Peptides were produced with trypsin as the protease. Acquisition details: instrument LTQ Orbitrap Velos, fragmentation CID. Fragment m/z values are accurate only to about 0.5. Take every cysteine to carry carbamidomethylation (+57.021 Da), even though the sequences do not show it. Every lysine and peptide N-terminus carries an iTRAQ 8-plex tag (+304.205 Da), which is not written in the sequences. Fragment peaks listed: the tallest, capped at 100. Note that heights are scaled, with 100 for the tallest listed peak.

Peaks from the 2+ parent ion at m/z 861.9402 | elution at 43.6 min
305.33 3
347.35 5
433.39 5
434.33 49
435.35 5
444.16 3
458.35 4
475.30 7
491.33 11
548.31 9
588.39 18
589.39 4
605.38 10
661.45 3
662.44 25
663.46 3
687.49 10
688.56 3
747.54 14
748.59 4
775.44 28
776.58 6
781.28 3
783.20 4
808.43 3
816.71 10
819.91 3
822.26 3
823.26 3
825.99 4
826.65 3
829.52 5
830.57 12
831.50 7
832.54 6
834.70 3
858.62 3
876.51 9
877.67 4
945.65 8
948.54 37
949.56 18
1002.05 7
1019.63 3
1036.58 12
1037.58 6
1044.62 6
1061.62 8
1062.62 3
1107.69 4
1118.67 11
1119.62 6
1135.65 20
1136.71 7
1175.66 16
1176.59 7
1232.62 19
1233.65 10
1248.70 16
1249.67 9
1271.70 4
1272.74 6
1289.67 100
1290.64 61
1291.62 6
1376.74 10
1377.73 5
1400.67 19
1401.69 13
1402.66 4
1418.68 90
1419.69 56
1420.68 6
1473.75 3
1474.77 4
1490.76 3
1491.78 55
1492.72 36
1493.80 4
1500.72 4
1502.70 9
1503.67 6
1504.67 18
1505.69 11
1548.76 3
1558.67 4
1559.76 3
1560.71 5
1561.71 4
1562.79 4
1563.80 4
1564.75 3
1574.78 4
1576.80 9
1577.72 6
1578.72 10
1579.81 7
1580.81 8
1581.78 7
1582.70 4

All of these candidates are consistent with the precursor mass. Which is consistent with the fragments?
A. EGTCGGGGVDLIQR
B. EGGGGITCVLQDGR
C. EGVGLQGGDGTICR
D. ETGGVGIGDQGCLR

B
Counting the matched b and y ions gives 6 for A, 23 for B, 6 for C and 4 for D.

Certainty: near certain, 99%
Explained peaks: 347.35 is y3, 434.33 is b1, 435.35 is b1 iso1, 458.35 is y4-17, 475.30 is y4, 491.33 is b2, 548.31 is b3, 588.39 is y5, 589.39 is y5 iso1, 605.38 is b4, 662.44 is b5, 663.46 is b5 iso1, 687.49 is y6, 688.56 is y6 iso1, 747.54 is a6, 775.44 is b6, 776.58 is b6 iso1, 829.52 is y7-18, 858.62 is b7-18, 876.51 is b7, 877.67 is b7 iso1, 948.54 is y8, 949.56 is y8 iso1, 1036.58 is b8, 1037.58 is b8 iso1, 1044.62 is y9-17, 1061.62 is y9, 1062.62 is y9 iso1, 1107.69 is a9, 1118.67 is y10, 1119.62 is y10 iso1, 1135.65 is b9, 1136.71 is b9 iso1, 1175.66 is y11, 1176.59 is y11 iso1, 1232.62 is y12, 1233.65 is y12 iso1, 1248.70 is b10, 1249.67 is b10 iso1, 1271.70 is y13-18, 1272.74 is y13-17, 1289.67 is y13, 1290.64 is y13 iso1, 1376.74 is b11, 1377.73 is b11 iso1, 1473.75 is b12-18, 1474.77 is b12-17, 1491.78 is b12, 1492.72 is b12 iso1, 1548.76 is b13